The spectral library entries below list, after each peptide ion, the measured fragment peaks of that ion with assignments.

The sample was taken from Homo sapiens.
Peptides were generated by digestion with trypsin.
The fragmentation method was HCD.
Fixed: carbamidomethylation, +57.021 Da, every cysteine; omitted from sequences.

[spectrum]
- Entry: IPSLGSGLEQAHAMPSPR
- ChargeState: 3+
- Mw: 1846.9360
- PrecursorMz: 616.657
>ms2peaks
	110.073 117 "imm(H)"
	120.082 1000
	120.089 69
	126.699 43
	129.103 131
	136.077 144
	147.114 75
	157.098 296
	158.785 44
	167.083 62
	172.492 53
	173.129 149
	175.120 133 "y1"
	177.072 49
	183.150 389 "a2"
	185.093 377
	200.040 63
	201.125 156
	211.145 164 "b2"
	215.140 59
	233.166 489
	249.125 162
	250.989 71
	280.167 117 "b3-H2O"
	298.178 118 "b3"
	310.156 111
	315.042 107
	398.206 120 "y7^2"
	403.188 71
	435.238 132
	456.262 674 "y4"
	477.094 88
	496.991 145
	497.755 81 "y9^2"
	520.238 87
	522.254 158
	544.086 104
	554.026 75
	578.961 529 "y17^3"
	579.293 656 "y17^3 iso1"
	579.630 776 "y17^3 iso2"
	587.299 394 "y5"
	589.390 149
	608.270 122
	612.277 88
	647.833 111
	658.336 395 "y6"
	690.848 166 "y13^2"
	691.344 271 "y13^2 iso1"
	718.012 86
	719.353 636 "y14^2"
	730.372 107
	732.396 100
	733.397 103
	775.901 434 "y15^2"
	776.399 476 "y15^2 iso1"
	795.398 490 "y7"
	819.410 513 "y16^2"
	819.915 590 "y16^2 iso1"
	866.424 482 "y8"
	868.437 300
	869.423 111
	917.904 97
	1084.369 105
Probability correct: 99%

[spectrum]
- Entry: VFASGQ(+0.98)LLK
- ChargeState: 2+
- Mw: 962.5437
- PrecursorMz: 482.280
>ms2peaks
	120.081 511 "imm(F)"
	129.103 46 "y1-H2O"
	130.087 20 "y1-NH3"
	136.076 37
	147.113 44 "y1"
	187.072 11 "int(GQ(+0.98))"
	191.119 36 "int(FA-CO)"
	197.129 10
	216.098 24 "int(ASG)"
	219.114 23 "int(FA)"
	219.150 656 "a2"
	247.145 251 "b2"
	253.142 638
	260.198 64 "y2"
	274.103 38 "int(SGQ(+0.98))"
	300.154 38 "int(GQ(+0.98)L)"
	318.183 18 "b3"
	345.142 51 "int(ASGQ(+0.98))"
	369.181 16
	373.281 48 "y3"
	387.188 61 "int(SGQ(+0.98)L)"
	413.203 20
	423.738 18 "y8-H2O^2"
	430.230 30
	432.747 21 "y8^2"
	440.214 30
	458.226 73
	473.259 33
	500.271 26
	526.290 11
	536.283 20
	543.316 31
	553.299 21
	559.348 70 "y5"
	571.310 35
	605.292 24
	609.289 41
	638.388 22
	646.380 278 "y6"
	699.401 40 "y7-H2O"
	717.416 1000 "y7"
	722.374 33
	864.486 292 "y8"
Probability correct: 99%

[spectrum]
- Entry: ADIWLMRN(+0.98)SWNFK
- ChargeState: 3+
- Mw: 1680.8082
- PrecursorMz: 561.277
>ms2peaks
	102.056 62
	110.072 68
	115.087 86
	120.081 460 "imm(F)"
	129.102 343 "y1-H2O"
	130.066 103
	130.086 212 "y1-NH3"
	133.086 91
	136.076 87
	141.066 335
	141.102 146
	143.118 37
	147.113 379 "y1"
	159.077 249 "a2"
	159.092 485 "imm(W)"
	171.113 31
	173.129 132
	185.166 57
	187.072 290 "b2"
	187.087 46
	201.123 152
	254.150 27
	272.178 213 "int(IW-CO)"
	276.172 58 "y2-H2O"
	294.182 366 "y2"
	300.169 126 "int(IW)"
	391.198 26 "y3-NH3"
	408.223 64 "y3"
	440.230 35
	476.739 62 "y7^2"
	486.241 52 "b4"
	516.261 66 "int(LMRN(+0.98))"
	533.758 27
	542.257 194 "y8^2"
	587.309 69 "int(WLMR)"
	590.286 36 "y9-NH3^2"
	594.299 60 "y4"
	598.797 617 "y9^2"
	605.325 76
	646.876 64
	669.325 27
	681.335 162 "y5"
	683.329 123 "y10-NH3^2"
	691.837 1000 "y10^2"
	702.343 131
	731.936 33
	734.894 34
	739.875 26 "y11-NH3^2"
	741.881 101
	748.379 313 "y11^2"
	790.331 36
	796.357 96 "y6"
	797.378 34 "y12-NH3^2"
	805.895 177 "y12^2"
	903.415 109
	969.622 28
	1089.491 240
	1091.481 30
	1196.576 32 "y9"
	1197.580 34 "y9 iso1"
	1202.567 66
	1236.556 29
	1237.549 31
	1317.607 28
Probability correct: 99%

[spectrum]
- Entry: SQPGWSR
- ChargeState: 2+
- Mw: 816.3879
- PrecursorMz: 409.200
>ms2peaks
	129.102 38
	155.081 12 "int(PG)"
	158.099 50
	159.091 52 "imm(W)"
	164.034 74
	175.118 48 "y1"
	181.060 230
	198.086 33 "b2-H2O"
	199.071 34 "b2-NH3"
	203.120 66
	216.097 248 "b2"
	216.117 10
	262.150 51 "y2"
	301.655 169 "y5^2"
	341.159 37 "int(PGW)"
	364.930 31
	395.191 21
	428.193 12 "int(PGWS)"
	448.228 42 "y3"
	450.233 13
	459.240 48
	459.732 93
	478.299 13
	505.249 194 "y4"
	518.277 12
	574.858 11
	584.292 31 "y5-H2O"
	585.279 39 "y5-NH3"
	602.302 1000 "y5"
	678.380 13
	713.336 20 "y6-NH3"
	719.996 10
	807.416 16
Probability correct: 99%